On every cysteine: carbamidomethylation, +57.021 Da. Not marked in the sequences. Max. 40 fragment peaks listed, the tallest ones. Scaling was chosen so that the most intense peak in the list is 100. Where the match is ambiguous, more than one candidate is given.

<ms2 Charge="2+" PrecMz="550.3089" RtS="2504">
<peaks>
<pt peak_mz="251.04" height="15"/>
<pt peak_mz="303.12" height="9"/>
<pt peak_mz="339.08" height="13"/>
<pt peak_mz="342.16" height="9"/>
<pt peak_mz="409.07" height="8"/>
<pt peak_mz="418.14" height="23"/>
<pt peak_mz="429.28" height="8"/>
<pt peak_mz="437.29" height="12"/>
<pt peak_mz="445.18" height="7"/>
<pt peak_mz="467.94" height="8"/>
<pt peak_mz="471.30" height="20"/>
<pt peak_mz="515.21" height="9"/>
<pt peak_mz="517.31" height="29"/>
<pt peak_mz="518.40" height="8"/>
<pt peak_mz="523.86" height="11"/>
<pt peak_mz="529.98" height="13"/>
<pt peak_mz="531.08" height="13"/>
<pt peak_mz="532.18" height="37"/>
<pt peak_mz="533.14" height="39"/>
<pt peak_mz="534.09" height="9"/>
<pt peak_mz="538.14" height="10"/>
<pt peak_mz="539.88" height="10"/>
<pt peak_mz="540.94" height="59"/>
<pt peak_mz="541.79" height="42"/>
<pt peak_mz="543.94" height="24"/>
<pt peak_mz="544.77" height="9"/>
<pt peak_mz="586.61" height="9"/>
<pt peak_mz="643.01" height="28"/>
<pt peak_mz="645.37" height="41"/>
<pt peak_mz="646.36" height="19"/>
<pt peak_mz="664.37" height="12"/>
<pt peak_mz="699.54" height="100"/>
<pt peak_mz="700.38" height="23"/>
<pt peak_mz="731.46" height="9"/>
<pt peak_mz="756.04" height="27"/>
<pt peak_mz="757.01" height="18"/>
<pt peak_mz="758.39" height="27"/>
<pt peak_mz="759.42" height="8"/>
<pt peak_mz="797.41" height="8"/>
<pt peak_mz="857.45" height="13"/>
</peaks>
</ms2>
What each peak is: 303.12 is y2, 418.14 is y3, 517.31 is y4, 645.37 is y5, 758.39 is y6, 857.45 is y7, 429.28 is y7(2+), 342.16 is b3, 797.41 is b7, 437.29 is b4-H2O, 664.37 is b6-H2O, 540.94 is precursor-H2O(2+), 518.40 is y4 isotope, 646.36 is y5 isotope, 759.42 is y6 isotope
Candidate sequences:
#1 ELVIQVDQR (confidence 99%)
PTMs: none | Chemical formula: C47H82N14O16 | Theoretical neutral mass: 1098.6033 Da | Precursor error: -0.1 ppm | Bonds covered: 6 of 8 | Observed mass: 1098.603 Da | Residues the ladder does not order: E1-L2, Q8-R9

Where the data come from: enzyme=trypsin. Fragmentation: CID. Expect fragment mass errors of up to 0.5 m/z.